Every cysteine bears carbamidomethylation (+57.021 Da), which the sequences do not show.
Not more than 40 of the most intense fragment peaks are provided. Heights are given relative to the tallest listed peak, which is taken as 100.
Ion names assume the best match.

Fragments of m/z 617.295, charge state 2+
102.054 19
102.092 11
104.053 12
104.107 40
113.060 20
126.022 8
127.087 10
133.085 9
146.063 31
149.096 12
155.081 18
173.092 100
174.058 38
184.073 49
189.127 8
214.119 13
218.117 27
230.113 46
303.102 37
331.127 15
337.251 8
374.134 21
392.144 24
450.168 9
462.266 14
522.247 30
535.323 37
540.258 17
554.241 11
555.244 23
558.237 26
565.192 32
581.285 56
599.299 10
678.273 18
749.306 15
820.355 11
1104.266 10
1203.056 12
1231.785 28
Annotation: 102.054 [immonium E]; 104.053 [immonium M]; 146.063 [a1]; 155.081 [y2-H2O]; 173.092 [y2]; 174.058 [b1]; 214.119 [int(AAA)]; 230.113 [y3]; 303.102 [b2]; 374.134 [int(EFD-H2O)]; 392.144 [int(EFD)]; 450.168 [b3]; 565.192 [b4]; 678.273 [b5]; 749.306 [b6]; 820.355 [b7]
Peptide: (ac)-MEFDLAAALGPG
P(correct): 99%
Formula: C55H84N12O18S; Theoretical neutral mass: 1232.5747 Da; Explained intensity: 47%; Cleavages seen: 9 of 11; Measured neutral mass: 1232.575 Da

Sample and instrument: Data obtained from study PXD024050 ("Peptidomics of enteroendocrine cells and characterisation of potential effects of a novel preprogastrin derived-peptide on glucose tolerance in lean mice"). organism=Mus musculus. Peptidomics of mouse enteroendocrine cells (FACS-purified NeuroD1/YFP-positive cells), gastrointestinal tissue and primary intestinal culture supernatants to identify novel gut-derived peptides. Designs include regional comparison along the gut, basal versus forskolin/IBMX/glucose-stimulated secretion, and lean versus high fat diet-fed mice. Selected candidate peptides were then tested in vivo for effects on glucose tolerance. Digestion: none; peptides measured without protease treatment. Data were collected on Q Exactive.